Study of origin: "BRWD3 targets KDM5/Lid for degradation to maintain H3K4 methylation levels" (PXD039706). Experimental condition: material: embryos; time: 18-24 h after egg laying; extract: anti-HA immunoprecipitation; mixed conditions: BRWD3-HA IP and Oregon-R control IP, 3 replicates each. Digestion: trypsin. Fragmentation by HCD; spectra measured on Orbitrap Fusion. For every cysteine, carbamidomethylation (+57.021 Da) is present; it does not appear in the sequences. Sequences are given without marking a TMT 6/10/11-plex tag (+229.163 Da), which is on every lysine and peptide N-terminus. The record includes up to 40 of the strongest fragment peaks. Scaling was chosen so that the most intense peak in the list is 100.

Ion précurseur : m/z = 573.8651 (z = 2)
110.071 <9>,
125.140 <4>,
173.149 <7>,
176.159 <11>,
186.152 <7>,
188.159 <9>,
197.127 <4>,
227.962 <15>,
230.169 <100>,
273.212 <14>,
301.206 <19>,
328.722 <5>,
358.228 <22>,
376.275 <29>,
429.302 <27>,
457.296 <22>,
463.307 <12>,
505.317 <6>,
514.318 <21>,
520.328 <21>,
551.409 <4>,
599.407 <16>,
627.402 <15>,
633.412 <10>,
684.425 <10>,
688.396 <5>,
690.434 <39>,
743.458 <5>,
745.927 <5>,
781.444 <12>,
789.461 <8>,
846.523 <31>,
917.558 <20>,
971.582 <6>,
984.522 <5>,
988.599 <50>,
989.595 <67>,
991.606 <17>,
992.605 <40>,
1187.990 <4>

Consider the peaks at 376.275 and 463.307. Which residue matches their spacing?
Here the gap is 87.032, a match for serine (S) with its residue mass of 87.032.

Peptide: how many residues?
It contains 8 residues.

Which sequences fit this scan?
AGVGLGSK
Match confidence: 99%

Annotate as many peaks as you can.
tag ion: 230.169
a1: 273.212
b1: 301.206
b2: 358.228
y1: 376.275
a3: 429.302
b3: 457.296
y2: 463.307
b4: 514.318
y3: 520.328
a5: 599.407
b5: 627.402
y4: 633.412
b6: 684.425
y5: 690.434
y7: 846.523

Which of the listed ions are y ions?
y1, y2, y3, y4, y5 and y7.

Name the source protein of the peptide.
Sorbitol dehydrogenase (Sord2, O96299), residues 164 to 171.

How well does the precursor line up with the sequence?
Calculated m/z 573.8660 implies an error of -1.5 ppm.